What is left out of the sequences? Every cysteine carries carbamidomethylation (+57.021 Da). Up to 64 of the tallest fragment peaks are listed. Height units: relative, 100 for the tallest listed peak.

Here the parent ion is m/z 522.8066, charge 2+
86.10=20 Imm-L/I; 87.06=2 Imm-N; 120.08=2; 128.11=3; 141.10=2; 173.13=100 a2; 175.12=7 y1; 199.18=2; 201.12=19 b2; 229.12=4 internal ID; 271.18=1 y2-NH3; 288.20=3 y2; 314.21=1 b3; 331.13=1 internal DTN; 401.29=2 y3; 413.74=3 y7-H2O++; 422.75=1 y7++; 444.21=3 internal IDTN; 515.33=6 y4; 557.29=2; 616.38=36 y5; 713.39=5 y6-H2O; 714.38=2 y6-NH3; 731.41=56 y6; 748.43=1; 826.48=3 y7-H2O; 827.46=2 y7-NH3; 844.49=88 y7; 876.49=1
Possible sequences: {"SIIDTNIIR": "99%"}
Modified residues: none; Theoretical neutral mass: 1043.5975 Da; Cleavages seen: 7 of 8; Neutral mass: 1043.599 Da

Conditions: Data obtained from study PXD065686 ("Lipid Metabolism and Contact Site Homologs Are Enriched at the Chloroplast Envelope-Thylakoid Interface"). The sample comes from Lathyrus oleraceus. Recorded for this sample: material: chloroplast membrane fraction; extract: sucrose gradient membrane fraction, in-gel tryptic digest. Protease for the digest: trypsin. The data come from Orbitrap Eclipse.